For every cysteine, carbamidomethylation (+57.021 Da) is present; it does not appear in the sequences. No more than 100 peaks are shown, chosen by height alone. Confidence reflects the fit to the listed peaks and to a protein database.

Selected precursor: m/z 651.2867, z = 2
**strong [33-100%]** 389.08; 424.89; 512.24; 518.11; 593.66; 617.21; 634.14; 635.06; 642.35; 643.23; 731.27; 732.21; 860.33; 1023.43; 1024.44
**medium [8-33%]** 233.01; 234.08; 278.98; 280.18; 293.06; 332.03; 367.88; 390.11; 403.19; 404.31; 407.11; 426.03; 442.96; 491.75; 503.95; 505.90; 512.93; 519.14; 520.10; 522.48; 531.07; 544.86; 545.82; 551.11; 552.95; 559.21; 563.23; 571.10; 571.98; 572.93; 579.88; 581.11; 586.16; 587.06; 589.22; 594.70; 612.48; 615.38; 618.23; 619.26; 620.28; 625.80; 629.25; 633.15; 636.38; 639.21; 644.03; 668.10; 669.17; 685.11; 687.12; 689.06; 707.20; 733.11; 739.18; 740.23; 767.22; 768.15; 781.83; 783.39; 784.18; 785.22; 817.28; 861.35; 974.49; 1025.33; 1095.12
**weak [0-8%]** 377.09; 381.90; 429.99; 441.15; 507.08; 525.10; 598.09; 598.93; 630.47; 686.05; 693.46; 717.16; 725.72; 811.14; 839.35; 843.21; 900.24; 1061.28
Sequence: YDYENVDAGGAK
Assignment confidence: 99%
Modified residues: none
Formula: C56H80N14O22
Calculated monoisotopic mass: 1300.5572 Da
Backbone bonds with an ion: 7 of 11
Measured neutral mass: 1300.559 Da
Order not fixed by the main ion series: Y1-D2, G9-K12
Assignments: b2 (278.98) | y4 (332.03) | y5 (403.19) | y10 2+ (512.24) | y6 (518.11) | y6 iso1 (519.14) | b4 (571.10) | b4 iso1 (571.98) | y7 (617.21) | y7 iso1 (618.23) | p-H2O 2+ (642.35) | b5-NH3 (668.10) | b5 (685.11) | b5 iso1 (686.05) | y8 (731.27) | b6-NH3 (767.22) | b6 (784.18) | b6 iso1 (785.22) | y9-NH3 (843.21) | y9 (860.33) | y9 iso1 (861.35) | y10 (1023.43)

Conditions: The proteins were cleaved with trypsin. The data were collected using CID fragmentation. Expect fragment mass errors of up to 0.5 m/z.